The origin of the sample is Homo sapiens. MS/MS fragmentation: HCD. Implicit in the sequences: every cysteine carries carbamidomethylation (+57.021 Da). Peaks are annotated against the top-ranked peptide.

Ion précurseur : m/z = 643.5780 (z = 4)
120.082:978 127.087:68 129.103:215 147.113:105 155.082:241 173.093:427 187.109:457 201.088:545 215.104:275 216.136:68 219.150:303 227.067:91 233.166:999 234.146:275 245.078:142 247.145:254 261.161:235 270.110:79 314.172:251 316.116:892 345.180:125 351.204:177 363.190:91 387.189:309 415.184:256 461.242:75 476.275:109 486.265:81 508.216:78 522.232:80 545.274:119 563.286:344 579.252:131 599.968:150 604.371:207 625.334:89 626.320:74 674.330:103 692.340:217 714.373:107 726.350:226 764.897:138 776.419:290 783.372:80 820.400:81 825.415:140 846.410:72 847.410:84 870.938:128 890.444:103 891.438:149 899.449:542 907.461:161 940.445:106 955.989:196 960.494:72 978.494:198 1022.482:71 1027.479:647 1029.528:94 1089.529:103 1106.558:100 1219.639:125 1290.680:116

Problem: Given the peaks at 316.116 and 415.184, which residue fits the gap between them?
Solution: The residue matching the gap of 99.068 is valine (V), residue mass 99.068.

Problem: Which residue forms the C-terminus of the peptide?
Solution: That is lysine (K).

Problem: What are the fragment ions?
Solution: [(147.113, "y1 +K"), (234.146, "y2 +S"), (363.190, "y3 +E"), (476.275, "y4 +I"), (604.371, "y5 +K"), (776.419, "y7 +GD"), (907.461, "y8 +M"), (978.494, "y9 +A"), (1106.558, "y10 +Q"), (1219.639, "y11 +I"), (1290.680, "y12 +A"), (714.373, "y13(2+) +H"), (764.897, "y14(2+) +T"), (870.938, "y16(2+) +PD"), (899.449, "y17(2+) +G"), (599.968, "y17(3+)"), (955.989, "y18(2+) +I"), (1029.528, "y19(2+) +F"), (201.088, "b2 +AE"), (316.116, "b3 +D"), (415.184, "b4 +V"), (129.103, "y1-18"), (216.136, "y2-18"), (345.180, "y3-18"), (960.494, "y9-18"), (1089.529, "y10-17"), (545.274, "y10-17(2+)"), (173.093, "a2"), (387.189, "a4"), (127.087, "int(GP-28)"), (155.082, "int(GP)"), (187.109, "int(DV-28)"), (215.104, "int(DV)"), (219.150, "int(VF-28)"), (227.067, "int(ED-18)"), (245.078, "int(ED)"), (247.145, "int(VF)"), (270.110, "int(GPD)"), (314.172, "int(DVV)"), (461.242, "int(DVVF)"), (522.232, "int(PDTHA)"), (120.082, "imm F")]

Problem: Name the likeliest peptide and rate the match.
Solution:
* AEDVVFIGPDTHAIQAMGDKIESK [0.99]
Apparently also in the isolation window: FLSDVYPDGFK (2+, m/z 644.32): b2 261.161, y3 351.204, y5 563.286, y6 726.350, y7 825.415, y8 940.445, y9 1027.479